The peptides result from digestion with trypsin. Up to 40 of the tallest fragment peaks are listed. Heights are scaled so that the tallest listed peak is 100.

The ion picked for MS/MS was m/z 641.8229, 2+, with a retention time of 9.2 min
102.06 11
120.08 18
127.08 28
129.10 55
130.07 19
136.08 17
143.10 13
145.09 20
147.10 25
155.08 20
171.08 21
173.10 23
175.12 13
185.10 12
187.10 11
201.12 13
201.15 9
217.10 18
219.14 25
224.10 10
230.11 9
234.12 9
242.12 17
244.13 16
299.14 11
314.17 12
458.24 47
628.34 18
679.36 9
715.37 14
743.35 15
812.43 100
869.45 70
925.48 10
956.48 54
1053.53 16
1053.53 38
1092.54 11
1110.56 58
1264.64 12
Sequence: TAGPSGPSGLPGER
How sure: 99%
PTMs: none
Formula: C53H87N17O20
Error: -0.1 ppm
Explained intensity: 51%
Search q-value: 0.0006
Observed mass: 1281.631 Da
Marked peaks:
102.06 immonium E
155.08 b2-H2O
175.12 y1
230.11 b3
299.14 internal-GPSG
458.24 y4
628.34 y6
715.37 y7
812.43 y8
869.45 y9
956.48 y10
1053.53 y11
1092.54 y12-H2O
1110.56 y12